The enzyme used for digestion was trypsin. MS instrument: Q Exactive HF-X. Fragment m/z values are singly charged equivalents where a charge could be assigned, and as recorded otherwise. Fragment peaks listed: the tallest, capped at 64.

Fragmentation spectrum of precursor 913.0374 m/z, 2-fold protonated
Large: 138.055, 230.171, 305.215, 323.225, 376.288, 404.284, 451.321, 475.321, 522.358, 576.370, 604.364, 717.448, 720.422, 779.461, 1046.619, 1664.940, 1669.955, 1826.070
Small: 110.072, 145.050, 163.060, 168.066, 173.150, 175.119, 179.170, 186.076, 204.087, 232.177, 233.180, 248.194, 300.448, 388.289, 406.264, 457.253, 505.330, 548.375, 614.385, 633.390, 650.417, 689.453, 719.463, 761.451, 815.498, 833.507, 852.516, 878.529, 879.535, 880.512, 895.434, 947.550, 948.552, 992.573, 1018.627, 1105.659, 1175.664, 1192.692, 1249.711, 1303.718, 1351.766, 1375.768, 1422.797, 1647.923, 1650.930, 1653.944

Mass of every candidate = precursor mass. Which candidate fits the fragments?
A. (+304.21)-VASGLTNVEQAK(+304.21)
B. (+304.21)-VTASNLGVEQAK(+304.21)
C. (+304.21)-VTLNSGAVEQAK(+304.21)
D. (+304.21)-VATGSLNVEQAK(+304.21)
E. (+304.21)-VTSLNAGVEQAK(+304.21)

D; (+304.21)-VATGSLNVEQAK(+304.21). Tally of matched b and y ions: 13 for A, 13 for B, 11 for C, 19 for D and 11 for E.

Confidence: 0.99
Labelled peaks: 305.215 (tag ion); 376.288 (a1); 404.284 (b1); 451.321 (y1); 475.321 (b2); 505.330 (y2-NH3); 522.358 (y2); 548.375 (a3); 576.370 (b3); 633.390 (b4); 650.417 (y3); 720.422 (b5); 761.451 (y4-H2O); 779.461 (y4); 815.498 (b6-H2O); 833.507 (b6); 878.529 (y5); 947.550 (b7); 992.573 (y6); 1018.627 (a8); 1046.619 (b8); 1105.659 (y7); 1175.664 (b9); 1192.692 (y8); 1249.711 (y9); 1303.718 (b10)